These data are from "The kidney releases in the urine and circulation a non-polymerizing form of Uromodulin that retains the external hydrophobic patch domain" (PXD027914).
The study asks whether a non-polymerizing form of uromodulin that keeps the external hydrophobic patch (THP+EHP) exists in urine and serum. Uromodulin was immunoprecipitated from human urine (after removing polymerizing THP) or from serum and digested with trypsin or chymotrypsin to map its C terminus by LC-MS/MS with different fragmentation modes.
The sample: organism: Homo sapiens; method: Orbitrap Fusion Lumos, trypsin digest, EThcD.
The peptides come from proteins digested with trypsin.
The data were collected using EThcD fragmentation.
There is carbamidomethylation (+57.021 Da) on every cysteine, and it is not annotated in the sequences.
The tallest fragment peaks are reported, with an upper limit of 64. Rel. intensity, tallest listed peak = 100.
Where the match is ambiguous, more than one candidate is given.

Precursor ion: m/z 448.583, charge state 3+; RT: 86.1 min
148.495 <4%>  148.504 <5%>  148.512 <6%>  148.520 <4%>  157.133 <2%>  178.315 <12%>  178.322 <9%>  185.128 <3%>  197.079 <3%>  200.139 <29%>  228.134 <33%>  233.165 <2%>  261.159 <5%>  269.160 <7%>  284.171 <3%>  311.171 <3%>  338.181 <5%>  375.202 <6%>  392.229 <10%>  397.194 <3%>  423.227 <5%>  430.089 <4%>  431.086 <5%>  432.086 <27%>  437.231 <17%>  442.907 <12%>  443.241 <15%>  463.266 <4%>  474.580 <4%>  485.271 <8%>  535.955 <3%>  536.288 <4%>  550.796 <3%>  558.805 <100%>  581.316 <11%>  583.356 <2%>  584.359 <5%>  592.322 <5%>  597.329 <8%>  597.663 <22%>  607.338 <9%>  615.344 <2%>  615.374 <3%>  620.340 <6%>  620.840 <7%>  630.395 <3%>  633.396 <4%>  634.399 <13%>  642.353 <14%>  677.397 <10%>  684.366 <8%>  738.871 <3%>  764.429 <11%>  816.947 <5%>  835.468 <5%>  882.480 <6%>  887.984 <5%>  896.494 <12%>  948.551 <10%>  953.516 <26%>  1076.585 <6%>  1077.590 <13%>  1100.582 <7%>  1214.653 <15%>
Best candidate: NIFALTSALEHK
Match confidence: confident, 99%
Calculated monoisotopic mass: 1342.7245 Da
Observed mass: 1342.727 Da
Residues whose order the peaks leave open: L5-T6
Assignments:
157.133	internal-AL-CO
185.128	internal-AL
200.139	a2+
228.134	b2+
233.165	internal-IF-CO
261.159	internal-IF
269.160	z2+H+
284.171	y2+
375.202	b3+
392.229	c3+
397.194	z3+
442.907	prec-NH3+++
443.241	prec-NH3+++ 13C
463.266	c4+
485.271	y9++
550.796	z10++
558.805	y10++
581.316	z5+
597.329	y5+
607.338	z11++
615.344	y11++
677.397	c6+
684.366	y6+
764.429	c7+
835.468	c8+
882.480	z8+
948.551	c9+
953.516	z9+
1076.585	c10-H+
1077.590	c10+
1100.582	z10+
1214.653	c11+